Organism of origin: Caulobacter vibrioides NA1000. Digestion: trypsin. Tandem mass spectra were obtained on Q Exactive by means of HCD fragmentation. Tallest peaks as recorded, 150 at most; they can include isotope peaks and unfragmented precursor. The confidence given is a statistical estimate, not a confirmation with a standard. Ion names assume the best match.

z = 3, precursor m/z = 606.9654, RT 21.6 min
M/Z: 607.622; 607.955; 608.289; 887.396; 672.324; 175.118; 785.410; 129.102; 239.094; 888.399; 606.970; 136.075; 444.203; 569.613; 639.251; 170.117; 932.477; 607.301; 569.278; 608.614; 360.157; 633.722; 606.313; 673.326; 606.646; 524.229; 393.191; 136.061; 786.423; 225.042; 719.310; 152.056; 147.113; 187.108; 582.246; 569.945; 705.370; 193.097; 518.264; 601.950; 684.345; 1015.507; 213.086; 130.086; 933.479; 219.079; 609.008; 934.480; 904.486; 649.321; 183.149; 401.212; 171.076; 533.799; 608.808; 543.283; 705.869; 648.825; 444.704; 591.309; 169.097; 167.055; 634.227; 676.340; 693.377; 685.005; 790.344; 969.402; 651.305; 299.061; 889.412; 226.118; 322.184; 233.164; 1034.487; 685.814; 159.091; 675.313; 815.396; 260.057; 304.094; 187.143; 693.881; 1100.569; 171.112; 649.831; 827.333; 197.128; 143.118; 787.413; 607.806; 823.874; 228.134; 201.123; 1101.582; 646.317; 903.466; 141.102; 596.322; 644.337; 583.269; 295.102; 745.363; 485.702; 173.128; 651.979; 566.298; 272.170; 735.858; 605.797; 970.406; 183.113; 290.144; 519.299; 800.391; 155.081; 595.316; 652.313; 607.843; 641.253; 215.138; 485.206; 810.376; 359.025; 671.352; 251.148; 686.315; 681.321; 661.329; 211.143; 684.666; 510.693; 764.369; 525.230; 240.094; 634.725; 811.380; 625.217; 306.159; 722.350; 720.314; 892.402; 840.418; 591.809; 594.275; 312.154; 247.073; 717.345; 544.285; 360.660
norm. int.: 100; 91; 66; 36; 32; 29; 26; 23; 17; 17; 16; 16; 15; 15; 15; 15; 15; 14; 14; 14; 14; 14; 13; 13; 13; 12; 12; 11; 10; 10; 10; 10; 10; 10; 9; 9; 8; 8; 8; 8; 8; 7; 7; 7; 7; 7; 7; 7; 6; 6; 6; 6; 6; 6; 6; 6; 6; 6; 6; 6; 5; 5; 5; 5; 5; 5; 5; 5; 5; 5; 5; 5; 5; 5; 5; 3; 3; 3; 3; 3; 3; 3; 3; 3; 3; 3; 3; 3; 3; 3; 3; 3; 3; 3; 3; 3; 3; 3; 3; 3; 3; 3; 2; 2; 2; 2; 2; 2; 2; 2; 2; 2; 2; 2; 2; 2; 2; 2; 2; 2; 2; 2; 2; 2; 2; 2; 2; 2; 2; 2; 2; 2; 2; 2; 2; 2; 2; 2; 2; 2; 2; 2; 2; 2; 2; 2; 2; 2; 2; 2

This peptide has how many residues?
15 residues.

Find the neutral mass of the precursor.
1817.874 Da [(m/z − 1.00728) × 3].

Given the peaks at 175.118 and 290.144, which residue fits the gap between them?
Subtraction gives 115.026, which matches the residue mass of aspartate (D) (115.027).

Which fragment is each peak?
136.075 -> imm. Y; 175.118 -> y1+; 290.144 -> y2+; 360.157 -> y5++; 360.660 -> y5++ M+1; 444.203 -> y7++; 444.704 -> y7++ M+1; 543.283 -> b5+; 544.285 -> b5+ M+1; 582.246 -> y4+; 644.337 -> a6+; 672.324 -> b6+; 673.326 -> b6+ M+1; 719.310 -> y5+; 720.314 -> y5+ M+1; 785.410 -> b7+; 790.344 -> y6+; 887.396 -> y7+; 888.399 -> y7+ M+1; 904.486 -> a8+; 932.477 -> b8+; 933.479 -> b8+ M+1; 934.480 -> b8+ M+2; 1100.569 -> b10+

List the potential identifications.
RGDTIEIFPAHYEDR
Assignment confidence: 0.99

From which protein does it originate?
UvrABC system protein B (uvrB, A0A0H3CCA9), residues 238 to 252.